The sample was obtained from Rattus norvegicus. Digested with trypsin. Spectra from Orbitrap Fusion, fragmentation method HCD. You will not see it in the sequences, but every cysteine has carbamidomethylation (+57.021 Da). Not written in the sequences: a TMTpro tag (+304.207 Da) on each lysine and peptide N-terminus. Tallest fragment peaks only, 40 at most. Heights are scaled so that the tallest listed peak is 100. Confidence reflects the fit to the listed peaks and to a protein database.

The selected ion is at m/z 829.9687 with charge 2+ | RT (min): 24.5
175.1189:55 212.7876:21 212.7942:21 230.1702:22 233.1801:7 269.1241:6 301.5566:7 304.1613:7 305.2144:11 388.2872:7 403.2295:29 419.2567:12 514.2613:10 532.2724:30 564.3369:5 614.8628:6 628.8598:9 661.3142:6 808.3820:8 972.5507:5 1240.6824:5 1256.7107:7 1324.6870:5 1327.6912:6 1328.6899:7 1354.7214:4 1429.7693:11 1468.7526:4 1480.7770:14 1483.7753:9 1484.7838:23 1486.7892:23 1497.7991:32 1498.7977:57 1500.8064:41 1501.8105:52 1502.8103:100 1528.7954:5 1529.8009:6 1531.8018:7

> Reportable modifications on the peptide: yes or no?
No, none.

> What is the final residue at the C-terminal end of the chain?
Arginine (R)

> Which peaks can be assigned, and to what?
175.1189 is y1; 304.1613 is y2; 403.2295 is y3; 532.2724 is y4; 661.3142 is y5; 808.3820 is y6; 1240.6824 is y7; 419.2567 is b1; 564.3369 is b4(2+); 1256.7107 is b5; 628.8598 is b5(2+); 514.2613 is y4-18; 305.2144 is cleaved tag

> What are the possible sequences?
NKFEEVER (99%)

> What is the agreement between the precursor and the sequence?
By calculation the m/z is 829.9715, which means an error of -3.4 ppm.

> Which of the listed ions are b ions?
b1, b4 and b5.

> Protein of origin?
Glucosidase 2 subunit beta (Prkcsh, F7EM53), residues 372 to 379.

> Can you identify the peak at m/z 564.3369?
It is b4(2+) at m/z 564.3369: the first 4 residues (NKFE), charge 2+.